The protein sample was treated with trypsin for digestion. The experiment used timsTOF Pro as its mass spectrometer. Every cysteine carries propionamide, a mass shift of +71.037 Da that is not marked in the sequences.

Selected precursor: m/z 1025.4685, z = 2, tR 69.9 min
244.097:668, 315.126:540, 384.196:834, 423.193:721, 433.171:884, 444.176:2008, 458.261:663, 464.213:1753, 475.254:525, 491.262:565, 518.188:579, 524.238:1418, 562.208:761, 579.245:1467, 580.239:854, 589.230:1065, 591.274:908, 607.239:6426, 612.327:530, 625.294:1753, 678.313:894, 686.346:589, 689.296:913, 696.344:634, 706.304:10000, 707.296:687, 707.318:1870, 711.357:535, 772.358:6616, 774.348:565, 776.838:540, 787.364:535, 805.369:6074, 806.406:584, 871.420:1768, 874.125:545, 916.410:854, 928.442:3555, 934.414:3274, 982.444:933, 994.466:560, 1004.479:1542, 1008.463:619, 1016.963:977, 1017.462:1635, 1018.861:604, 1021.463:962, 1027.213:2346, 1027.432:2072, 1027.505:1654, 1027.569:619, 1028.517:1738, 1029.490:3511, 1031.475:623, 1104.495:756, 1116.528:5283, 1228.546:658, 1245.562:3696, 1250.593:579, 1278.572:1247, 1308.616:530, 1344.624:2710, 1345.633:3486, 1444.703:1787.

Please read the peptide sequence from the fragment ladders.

With a charge of 2+, the precursor at m/z 1025.4685 amounts to 2048.922 Da as a neutral molecule.

The y series is read from the C-terminus and starts from water plus a proton (19.018):
y? 423.193: +404.175 = a gap that this step does not resolve
y? 524.238: +101.045 = T
y? 625.294: +101.056 = T
y? 772.358: +147.064 = F
y? 871.420: +99.062 = V
y? 928.442: +57.022 = G
y? 1029.490: +101.048 = T
y? 1116.528: +87.038 = S
y? 1245.562: +129.034 = E
y? 1344.624: +99.062 = V
Subtract the last y ion from the whole peptide (MH+): 705.31 = a gap that this step does not resolve

b series, N-terminal end first, starting from the mass of a proton (1.007):
b? 244.097: +243.090 = tentatively D + Q, or E + N, or G + W, order unknown
b? 315.126: +71.029 = A
b? 444.176: +129.050 = E
b? 607.239: +163.063 = Y
b? 706.304: +99.065 = V
b? 805.369: +99.065 = V
b? 934.414: +129.045 = E
b? 1021.463: +87.049 = S

That gives {243.090}AEYVVESTGVFTT{404.175}; these steps do not settle the rest.

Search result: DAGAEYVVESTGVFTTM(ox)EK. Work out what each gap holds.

Gap 243.090 -> DAG (243.086)
Gap 404.175 -> M(ox)EK (404.173)
The peptide's calculated mass is 2048.925 Da.

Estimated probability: 0.99
Annotated peaks: 423.193: y3 | 524.238: y4 | 625.294: y5 | 772.358: y6 | 871.420: y7 | 928.442: y8 | 1029.490: y9 | 1116.528: y10 | 1245.562: y11 | 1344.624: y12 | 244.097: b3 | 315.126: b4 | 444.176: b5 | 607.239: b6 | 706.304: b7 | 805.369: b8 | 934.414: b9 | 1021.463: b10 | 1278.572: b13 | 1228.546: y11-NH3 | 589.230: b6-H2O | 787.364: b8-H2O | 916.410: b9-H2O | 1104.495: b11-H2O | 678.313: a7 | 1250.593: a13 | 1016.963: precursor-NH3^2+ | 1017.462: precursor-NH3^2+ isotope | 1345.633: y12 isotope